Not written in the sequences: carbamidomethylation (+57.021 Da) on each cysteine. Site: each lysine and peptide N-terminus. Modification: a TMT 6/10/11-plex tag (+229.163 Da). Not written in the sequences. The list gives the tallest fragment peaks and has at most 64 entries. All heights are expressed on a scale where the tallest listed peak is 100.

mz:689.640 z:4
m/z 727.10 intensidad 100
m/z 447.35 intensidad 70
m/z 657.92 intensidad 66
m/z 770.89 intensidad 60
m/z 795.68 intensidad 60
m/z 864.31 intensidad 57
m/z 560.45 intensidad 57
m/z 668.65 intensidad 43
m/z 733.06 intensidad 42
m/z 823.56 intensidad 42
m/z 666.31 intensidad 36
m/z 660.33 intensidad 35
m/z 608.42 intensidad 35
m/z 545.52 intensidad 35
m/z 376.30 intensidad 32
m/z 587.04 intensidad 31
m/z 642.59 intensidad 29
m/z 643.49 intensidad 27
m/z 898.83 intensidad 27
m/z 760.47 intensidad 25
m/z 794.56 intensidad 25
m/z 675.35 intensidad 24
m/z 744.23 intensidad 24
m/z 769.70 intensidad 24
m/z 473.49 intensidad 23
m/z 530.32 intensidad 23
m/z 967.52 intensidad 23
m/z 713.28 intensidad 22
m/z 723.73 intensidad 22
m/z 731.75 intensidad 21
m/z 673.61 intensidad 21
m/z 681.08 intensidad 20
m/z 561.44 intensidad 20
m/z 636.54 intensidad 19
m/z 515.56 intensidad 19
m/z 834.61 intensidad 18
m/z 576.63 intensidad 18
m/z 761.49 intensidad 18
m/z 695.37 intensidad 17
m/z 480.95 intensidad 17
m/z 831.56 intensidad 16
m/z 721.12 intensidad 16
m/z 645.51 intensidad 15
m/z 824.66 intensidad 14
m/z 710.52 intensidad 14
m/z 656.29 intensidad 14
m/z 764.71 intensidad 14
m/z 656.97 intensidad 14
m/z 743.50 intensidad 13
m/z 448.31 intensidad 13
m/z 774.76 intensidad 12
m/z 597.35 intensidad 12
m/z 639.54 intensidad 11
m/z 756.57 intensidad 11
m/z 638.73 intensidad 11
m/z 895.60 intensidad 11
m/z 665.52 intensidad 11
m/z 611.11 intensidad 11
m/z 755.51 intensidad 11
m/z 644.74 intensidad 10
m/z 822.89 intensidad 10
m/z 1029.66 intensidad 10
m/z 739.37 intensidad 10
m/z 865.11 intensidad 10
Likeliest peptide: D[-18.0106]GNVLLHEMQIQHPTASLIAK 0.85
Chemical formula: C117[13C]8H205N31[15N]2O34S
Matched intensity: 38%
Bond coverage: 13 of 20
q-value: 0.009
Source protein: T-complex protein 1 subunit zeta (CCT6A, P40227)
Location: 59-79
Protein's organism: Homo sapiens
Residues the ladder does not order: D1-V4, M9-Q12, P14-T15
Ions assigned: 376.30 [y1], 447.35 [y2], 560.45 [y3], 673.61 [y4], 760.47 [y5], 831.56 [y6], 1029.66 [y8], 898.83 [y14 2+], 967.52 [y15 2+], 597.35 [b4], 710.52 [b5], 823.56 [b6], 480.95 [b7 2+], 545.52 [b8 2+], 795.68 [b12 2+], 864.31 [b13 2+], 733.06 [b18 3+], 743.50 [y5-NH3], 448.31 [y2 isotope], 561.44 [y3 isotope], 824.66 [b6 isotope]

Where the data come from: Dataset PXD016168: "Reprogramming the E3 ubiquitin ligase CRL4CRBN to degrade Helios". Sample source (organism): Homo sapiens. Enzyme used for proteolysis: trypsin. Peptides were fragmented with CID and the spectra were recorded on Orbitrap Fusion Lumos. Fragment m/z values are accurate only to about 0.5.